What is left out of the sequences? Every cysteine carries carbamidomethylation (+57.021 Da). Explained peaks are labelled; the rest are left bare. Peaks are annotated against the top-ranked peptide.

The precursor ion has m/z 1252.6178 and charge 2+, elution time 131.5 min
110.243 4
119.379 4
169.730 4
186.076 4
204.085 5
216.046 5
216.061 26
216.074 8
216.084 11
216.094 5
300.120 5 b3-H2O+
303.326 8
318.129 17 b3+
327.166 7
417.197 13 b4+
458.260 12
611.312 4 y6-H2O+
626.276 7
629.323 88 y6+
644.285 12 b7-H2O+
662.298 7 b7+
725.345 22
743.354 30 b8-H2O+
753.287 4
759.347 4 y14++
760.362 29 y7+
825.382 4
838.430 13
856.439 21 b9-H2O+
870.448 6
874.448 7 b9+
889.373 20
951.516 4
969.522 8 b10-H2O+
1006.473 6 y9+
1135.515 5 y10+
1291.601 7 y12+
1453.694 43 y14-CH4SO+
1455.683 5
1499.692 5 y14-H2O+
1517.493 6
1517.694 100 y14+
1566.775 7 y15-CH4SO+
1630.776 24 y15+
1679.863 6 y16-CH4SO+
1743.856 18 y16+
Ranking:
#1 TTDVTGSVILPEGVEM(ox)VMPGDNVK, probability 90%
Chemical formula: C106H178N26O39S2
Matched intensity: 71%
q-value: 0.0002
Observed mass: 2503.221 Da
Order not shown by the fragments: T1-D3, T5-S7, P11-E12, G13-V14, M16-V17, P19-K24

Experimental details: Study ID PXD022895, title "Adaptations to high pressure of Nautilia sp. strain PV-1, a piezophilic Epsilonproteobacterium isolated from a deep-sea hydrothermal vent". This one is from Nautilia sp. PV-1. Recorded for this sample: strain: PV-1; material: cells; genome: NZ_CP026530. Proteins were subjected to digestion with trypsin. The mass spectrometer was Q Exactive HF.